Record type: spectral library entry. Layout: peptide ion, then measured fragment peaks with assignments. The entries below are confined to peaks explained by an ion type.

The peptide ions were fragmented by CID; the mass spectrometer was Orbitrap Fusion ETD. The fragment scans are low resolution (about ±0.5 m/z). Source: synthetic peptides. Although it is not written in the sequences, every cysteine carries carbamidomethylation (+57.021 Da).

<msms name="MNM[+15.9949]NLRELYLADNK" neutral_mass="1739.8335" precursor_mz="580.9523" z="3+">
<m_z>246.2 261.2 376.1 388.6 447.2 448.2 453.4 510.0 560.3 591.5 618.0 648.0 675.1 683.5 723.4 724.4 739.6 748.6 805.6 888.4 1018.4</m_z>
<RelativeIntensity>63 246 99 69 312 67 217 383 605 188 145 211 324 150 622 231 63 714 1000 66 99</RelativeIntensity>
<ion>"b2+" "y2+" "y3+" "b6++" "y4+" "y4+ isotope" "b7++" "b8++" "y5+" "b9++" "y10++" "b10++" "y11++" "b11++" "y6+" "y6+ isotope" "y12-H2O++" "y12++" "y13++" "b7-NH3+" "b8+"</ion>
</msms>
Chance of being right: 0.98